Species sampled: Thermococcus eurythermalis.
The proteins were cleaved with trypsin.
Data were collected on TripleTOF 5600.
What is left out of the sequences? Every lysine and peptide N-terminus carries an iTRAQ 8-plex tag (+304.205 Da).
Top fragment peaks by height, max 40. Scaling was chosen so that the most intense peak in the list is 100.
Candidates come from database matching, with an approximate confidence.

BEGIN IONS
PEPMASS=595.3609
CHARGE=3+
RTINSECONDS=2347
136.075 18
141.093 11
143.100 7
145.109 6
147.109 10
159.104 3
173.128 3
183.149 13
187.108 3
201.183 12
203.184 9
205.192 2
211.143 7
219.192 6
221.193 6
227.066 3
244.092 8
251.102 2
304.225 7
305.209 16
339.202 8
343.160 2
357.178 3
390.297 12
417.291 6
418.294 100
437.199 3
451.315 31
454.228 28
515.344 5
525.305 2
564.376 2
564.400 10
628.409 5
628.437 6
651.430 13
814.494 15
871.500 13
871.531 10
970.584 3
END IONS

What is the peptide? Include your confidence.
IPIQDVYSIK
Match probability: 0.99
Alternatives: none

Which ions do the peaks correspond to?
451.32 (y(1)), 564.40 (y(2)), 651.43 (y(3)), 814.49 (y(4)), 418.29 (b(1)), 515.34 (b(2)), 628.44 (b(3)), 970.58 (b(6)), 390.30 (a(1)), 183.15 (int PI-CO), 211.14 (int PI), 244.09 (int QD), 251.10 (int YS), 339.20 (int PIQ), 343.16 (int QDV), 357.18 (int IQD), 454.23 (int PIQD), 136.08 (Imm-Y), 305.21 (whole tag)

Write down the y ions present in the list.
y1, y2, y3 and y4.

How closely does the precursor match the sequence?
That is an error of -5.4 ppm, since the calculated m/z is 595.3641.

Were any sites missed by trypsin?
None were missed.

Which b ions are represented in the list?
b1, b2, b3 and b6.